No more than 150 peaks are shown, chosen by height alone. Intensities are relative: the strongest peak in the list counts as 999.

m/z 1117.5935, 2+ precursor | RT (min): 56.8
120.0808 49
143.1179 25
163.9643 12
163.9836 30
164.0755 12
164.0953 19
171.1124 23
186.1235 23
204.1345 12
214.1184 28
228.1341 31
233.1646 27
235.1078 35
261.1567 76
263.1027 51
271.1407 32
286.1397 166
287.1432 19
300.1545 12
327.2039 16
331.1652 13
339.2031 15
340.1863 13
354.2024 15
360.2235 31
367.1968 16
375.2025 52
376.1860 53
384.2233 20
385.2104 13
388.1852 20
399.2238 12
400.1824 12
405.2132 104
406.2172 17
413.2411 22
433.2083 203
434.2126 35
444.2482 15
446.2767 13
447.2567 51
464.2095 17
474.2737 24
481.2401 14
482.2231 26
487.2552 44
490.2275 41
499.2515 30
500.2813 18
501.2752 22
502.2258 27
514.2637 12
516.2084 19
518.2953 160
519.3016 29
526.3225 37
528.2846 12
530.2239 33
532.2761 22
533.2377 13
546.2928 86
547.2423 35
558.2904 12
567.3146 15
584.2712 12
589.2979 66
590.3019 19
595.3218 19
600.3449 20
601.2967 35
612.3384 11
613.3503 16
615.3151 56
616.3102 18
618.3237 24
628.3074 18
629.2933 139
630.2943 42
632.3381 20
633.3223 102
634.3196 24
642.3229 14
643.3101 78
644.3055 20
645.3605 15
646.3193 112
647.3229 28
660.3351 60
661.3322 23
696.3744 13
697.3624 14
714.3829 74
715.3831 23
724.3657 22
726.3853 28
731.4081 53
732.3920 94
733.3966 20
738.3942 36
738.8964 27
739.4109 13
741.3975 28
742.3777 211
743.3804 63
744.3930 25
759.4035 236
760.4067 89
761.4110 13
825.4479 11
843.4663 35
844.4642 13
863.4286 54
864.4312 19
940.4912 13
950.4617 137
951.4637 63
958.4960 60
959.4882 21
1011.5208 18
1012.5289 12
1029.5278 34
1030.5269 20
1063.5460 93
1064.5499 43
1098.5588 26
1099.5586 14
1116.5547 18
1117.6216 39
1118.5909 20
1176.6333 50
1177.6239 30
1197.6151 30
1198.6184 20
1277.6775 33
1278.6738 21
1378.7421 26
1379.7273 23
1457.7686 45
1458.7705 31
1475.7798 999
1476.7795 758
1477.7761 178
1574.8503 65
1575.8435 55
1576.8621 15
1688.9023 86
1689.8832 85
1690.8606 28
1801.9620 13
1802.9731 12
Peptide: GIDFINVPTTLLSMVDASVGGK (prob. 99%)
Chemical formula: C99H164N24O32S | Theoretical neutral mass: 2233.1664 Da | Precursor mass error: +2.7 ppm | Intensity explained: 74% | Cleavages seen: 18 of 21 | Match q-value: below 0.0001
Interpreted peaks: y2+ = 204.1345, y3+ = 261.1567, y4+ = 360.2235, y5+ = 447.2567, y6+ = 518.2953, y7+ = 633.3223, y8+ = 732.3920, y9+ = 863.4286, y10+ = 950.4617, y11+ = 1063.5460, y11++ = 532.2761, y12+ = 1176.6333, y13+ = 1277.6775, y15+ = 1475.7798, y15++ = 738.3942, y16+ = 1574.8503, y17+ = 1688.9023, y18+ = 1801.9620, b2+ = 171.1124, b3+ = 286.1397, b4+ = 433.2083, b5+ = 546.2928, b6+ = 660.3351, b7+ = 759.4035, y2-H2O+ = 186.1235, y6-H2O+ = 500.2813, y7-H2O+ = 615.3151, y8-H2O+ = 714.3829, y15-H2O+ = 1457.7686, b5-H2O+ = 528.2846, b6-H2O+ = 642.3229, b6-NH3+ = 643.3101, b7-H2O+ = 741.3975, b7-NH3+ = 742.3777, a2+ = 143.1179, a4+ = 405.2132, a6+ = 632.3381, a7+ = 731.4081, int. NV = 214.1184, int. IN = 228.1341, int. DF-CO = 235.1078, int. DF = 263.1027, int. PTT = 300.1545, int. INV = 327.2039, int. FIN = 375.2025, int. IDF = 376.1860, int. VPTT = 399.2238, int. PTTL = 413.2411, int. FINV = 474.2737, int. DFIN = 490.2275, int. PTTLL = 526.3225, imm F = 120.0808, b3+ M+1 = 287.1432, a4+ M+1 = 406.2172, b4+ M+1 = 434.2126, y6+ M+1 = 519.3016, b6+ M+1 = 661.3322, y8-H2O+ M+1 = 715.3831, y8+ M+1 = 733.3966, y15++ M+1 = 738.8964, b7-NH3+ M+1 = 743.3804, b7+ M+1 = 760.4067, b7+ M+2 = 761.4110, y9+ M+1 = 864.4312, y10+ M+1 = 951.4637, y11+ M+1 = 1064.5499, y13+ M+1 = 1278.6738, y15-H2O+ M+1 = 1458.7705, y15+ M+1 = 1476.7795, y15+ M+2 = 1477.7761, y16+ M+1 = 1575.8435, y18+ M+1 = 1802.9731

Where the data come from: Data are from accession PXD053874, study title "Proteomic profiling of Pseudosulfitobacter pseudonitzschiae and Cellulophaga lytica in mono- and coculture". Species in the dataset: Cellulophaga lytica and Pseudosulfitobacter pseudonitzschiae. Sample details: material: cells from agar colonies; medium: RMAR agar (1.2% agar). Protease for the digest: trypsin. Note that the data were acquired on Orbitrap Exploris 480 with HCD fragmentation.